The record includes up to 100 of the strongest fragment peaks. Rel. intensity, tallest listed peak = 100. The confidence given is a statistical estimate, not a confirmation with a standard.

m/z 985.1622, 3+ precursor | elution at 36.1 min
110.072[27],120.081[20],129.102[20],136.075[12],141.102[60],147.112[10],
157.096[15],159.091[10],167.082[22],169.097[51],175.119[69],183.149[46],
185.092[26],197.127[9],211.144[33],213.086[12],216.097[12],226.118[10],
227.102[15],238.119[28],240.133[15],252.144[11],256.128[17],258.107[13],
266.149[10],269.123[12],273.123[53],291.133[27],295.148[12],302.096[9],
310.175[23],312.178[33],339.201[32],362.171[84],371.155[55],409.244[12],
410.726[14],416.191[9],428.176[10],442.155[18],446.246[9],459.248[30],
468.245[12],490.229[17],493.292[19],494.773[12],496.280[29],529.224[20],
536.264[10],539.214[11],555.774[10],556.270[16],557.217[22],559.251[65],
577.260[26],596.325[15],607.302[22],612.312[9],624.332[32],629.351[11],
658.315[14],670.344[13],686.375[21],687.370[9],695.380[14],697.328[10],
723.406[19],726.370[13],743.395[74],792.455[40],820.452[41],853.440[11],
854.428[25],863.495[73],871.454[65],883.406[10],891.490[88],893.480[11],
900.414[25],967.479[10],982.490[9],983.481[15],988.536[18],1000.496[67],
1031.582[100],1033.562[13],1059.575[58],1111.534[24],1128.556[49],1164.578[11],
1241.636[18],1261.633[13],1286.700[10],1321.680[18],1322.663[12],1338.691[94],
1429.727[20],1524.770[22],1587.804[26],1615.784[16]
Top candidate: APPARMPVAPAPSADGEPLQEQGGGLFHR
Estimated confidence: 99%
Mods: none
Molecular formula: C129H201N39O39S
Calculated monoisotopic mass: 2952.4665 Da
Precursor mass error: -0.6 ppm
Share of listed intensity explained: 71%
Precursor neutral mass: 2952.465 Da
Residues whose order the peaks leave open: A1-P2, A4-R5, P7-V8, P12-D15, G16-E17, G25-L26
Matched peaks:
- 110.072: imm. H
- 120.081: imm. F
- 141.102: a_2
- 157.096: internal PS-CO
- 167.082: internal PS-H2O
- 169.097: b_2
- 175.119: y_1
- 183.149: internal PL-CO
- 185.092: internal PS
- 197.127: internal PV
- 211.144: internal PL
- 227.102: internal EP
- 238.119: internal APS-H2O
- 240.133: internal APA
- 256.128: internal APS
- 258.107: internal QE
- 266.149: b_3
- 295.148: y_2-NH3
- 302.096: internal DGE
- 312.178: y_2
- 339.201: internal PLQ
- 371.155: internal PSAD
- 410.726: b_8^2+
- 428.176: internal PSADG
- 446.246: b_9^2+
- 459.248: y_3
- 468.245: internal EPLQ
- 493.292: b_5
- 494.773: b_10^2+
- 555.774: y_10-H2O^2+
- 556.270: y_10-NH3^2+
- 557.217: internal PSADGE
- 607.302: b_6-NH3
- 612.312: y_11-H2O^2+
- 624.332: b_6
- 629.351: y_5
- 686.375: y_6
- 726.370: y_7-NH3
- 743.395: y_7
- 792.455: a_8
- 820.452: b_8
- 854.428: y_8-NH3
- 863.495: a_9
- 871.454: y_8
- 891.490: b_9
- 982.490: y_9-H2O
- 983.481: y_19^2+
- 988.536: b_10
- 1000.496: y_9
- 1031.582: a_11
- 1059.575: b_11
- 1111.534: y_10-NH3
- 1128.556: y_10
- 1241.636: y_11
- 1338.691: y_12
- 1429.727: b_15
- 1524.770: y_14
- 1587.804: a_17
- 1615.784: b_17

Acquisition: Conditions of this sample: run type: standard. The technique used to fragment the peptides was HCD. No biological sample was used; the peptides were synthesised.